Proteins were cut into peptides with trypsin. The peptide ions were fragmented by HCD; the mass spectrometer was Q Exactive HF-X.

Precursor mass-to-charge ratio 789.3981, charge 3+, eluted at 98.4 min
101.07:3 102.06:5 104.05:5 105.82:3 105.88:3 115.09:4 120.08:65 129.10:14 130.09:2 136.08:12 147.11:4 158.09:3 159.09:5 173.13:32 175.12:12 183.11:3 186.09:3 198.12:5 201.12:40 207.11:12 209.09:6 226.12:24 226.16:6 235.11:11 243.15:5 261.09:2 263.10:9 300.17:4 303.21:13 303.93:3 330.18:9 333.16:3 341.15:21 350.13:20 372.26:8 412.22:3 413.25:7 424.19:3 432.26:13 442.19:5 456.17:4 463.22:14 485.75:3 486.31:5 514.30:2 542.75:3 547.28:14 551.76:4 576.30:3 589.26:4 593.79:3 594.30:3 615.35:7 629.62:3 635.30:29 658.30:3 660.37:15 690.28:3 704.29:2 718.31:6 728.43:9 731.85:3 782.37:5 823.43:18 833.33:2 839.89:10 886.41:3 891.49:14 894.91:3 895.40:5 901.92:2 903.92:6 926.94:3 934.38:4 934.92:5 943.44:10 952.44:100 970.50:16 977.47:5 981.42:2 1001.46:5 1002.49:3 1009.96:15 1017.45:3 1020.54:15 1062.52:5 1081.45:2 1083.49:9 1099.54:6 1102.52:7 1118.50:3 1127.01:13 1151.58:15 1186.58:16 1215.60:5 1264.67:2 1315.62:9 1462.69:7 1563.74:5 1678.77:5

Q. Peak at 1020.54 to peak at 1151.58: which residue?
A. Difference 131.04, in line with methionine (M) (residue mass 131.04).

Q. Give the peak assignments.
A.
imm. E 102.06
imm. M 104.05
y1-H2O+ 129.10
y1-NH3+ 130.09
imm. Y 136.08
y1+ 147.11
imm. W 159.09
b4-H2O++ 198.12
b2-NH3+ 226.12
b2+ 243.15
b3+ 300.17
int ENP 341.15
y3+ 372.26
b4+ 413.25
b5+ 514.30
b10-H2O++ 542.75
b10++ 551.76
y5+ 615.35
y6+ 728.43
y7+ 891.49
y15++ 926.94
y16++ 977.47
y8+ 1020.54
y18++ 1062.52
b10+ 1102.52
y9+ 1151.58
b11+ 1215.60
y10+ 1264.67

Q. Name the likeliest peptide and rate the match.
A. NKGITWGEDTLMEYLENPKK, 0.99
Further peaks fit a co-eluting peptide: ISFDPQDTFESEFYLDEKR/3 at m/z 789.36, with y1+ 175.12, b2+ 201.12, y2+ 303.21, y3+ 432.26, b4+ 463.22, y4+ 547.28, y5+ 660.37, y6+ 823.43, y7+ 970.50, y8+ 1099.54, y9+ 1186.58, y10+ 1315.62, y11+ 1462.69, y12+ 1563.74, y13+ 1678.77